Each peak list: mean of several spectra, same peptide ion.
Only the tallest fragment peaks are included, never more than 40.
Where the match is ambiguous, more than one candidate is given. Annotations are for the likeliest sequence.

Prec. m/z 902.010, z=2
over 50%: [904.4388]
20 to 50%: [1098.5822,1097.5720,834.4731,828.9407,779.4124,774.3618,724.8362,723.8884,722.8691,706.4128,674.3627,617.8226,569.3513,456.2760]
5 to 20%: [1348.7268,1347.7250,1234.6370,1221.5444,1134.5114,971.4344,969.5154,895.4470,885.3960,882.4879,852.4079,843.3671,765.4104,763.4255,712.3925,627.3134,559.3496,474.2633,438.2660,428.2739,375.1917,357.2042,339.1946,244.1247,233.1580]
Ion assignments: 244.1247 -> b3, 339.1946 -> b4-H2O, 357.2042 -> b4, 428.2739 -> a5, 438.2660 -> b5-H2O, 456.2760 -> b5, 569.3513 -> b6, 617.8226 -> y12++, 674.3627 -> y13++, 706.4128 -> b7, 712.3925 -> y6, 722.8691 -> b15++, 723.8884 -> y14++, 763.4255 -> b8, 779.4124 -> b16++, 828.9407 -> b17++, 834.4731 -> b9, 882.4879 -> y8, 969.5154 -> y9, 1097.5720 -> y11, 1098.5822 -> y11 isotope, 1234.6370 -> y12, 1347.7250 -> y13, 1348.7268 -> y13 isotope
Best candidate: GVSLVLHGASGLSHELVK (firm)
PTMs: none; Chemical formula: C80H135N23O24; Theoretical neutral mass: 1802.0050 Da; Intensity explained: 63%

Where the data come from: The sample analysed here came from Zea mays. Fragmentation type: CID.